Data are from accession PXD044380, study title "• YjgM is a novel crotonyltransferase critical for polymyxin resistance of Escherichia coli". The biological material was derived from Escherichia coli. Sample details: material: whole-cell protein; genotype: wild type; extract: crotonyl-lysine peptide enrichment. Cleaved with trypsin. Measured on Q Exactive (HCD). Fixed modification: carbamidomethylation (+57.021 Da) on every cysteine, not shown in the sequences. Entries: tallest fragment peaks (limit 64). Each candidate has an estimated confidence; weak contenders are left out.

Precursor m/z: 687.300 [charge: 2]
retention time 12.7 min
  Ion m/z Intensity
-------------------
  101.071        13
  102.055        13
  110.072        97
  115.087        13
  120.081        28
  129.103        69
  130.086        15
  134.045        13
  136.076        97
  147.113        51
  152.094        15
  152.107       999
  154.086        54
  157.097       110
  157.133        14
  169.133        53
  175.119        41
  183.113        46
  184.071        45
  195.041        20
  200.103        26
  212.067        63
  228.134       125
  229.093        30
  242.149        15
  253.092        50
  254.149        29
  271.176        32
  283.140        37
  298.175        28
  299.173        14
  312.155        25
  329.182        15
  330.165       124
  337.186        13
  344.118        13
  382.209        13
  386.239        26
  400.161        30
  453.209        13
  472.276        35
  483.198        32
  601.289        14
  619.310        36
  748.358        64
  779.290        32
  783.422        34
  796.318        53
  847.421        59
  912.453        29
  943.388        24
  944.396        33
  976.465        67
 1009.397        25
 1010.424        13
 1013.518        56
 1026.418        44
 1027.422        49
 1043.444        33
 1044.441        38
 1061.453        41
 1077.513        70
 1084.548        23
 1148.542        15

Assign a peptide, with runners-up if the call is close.
NNDTVHDFTK[Crotonyl]D, probability 90%

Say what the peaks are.
110.072 [H immonium], 120.081 [F immonium], 134.045 [y1], 212.067 [b2-17], 229.093 [b2], 312.155 [y2-18], 330.165 [y2], 344.118 [b3], 779.290 [b7-17], 796.318 [b7], 943.388 [b8], 1026.418 [b9-18], 1027.422 [b9-17], 1044.441 [b9]

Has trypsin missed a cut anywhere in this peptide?
None present.

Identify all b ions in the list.
b2, b3, b7, b8 and b9.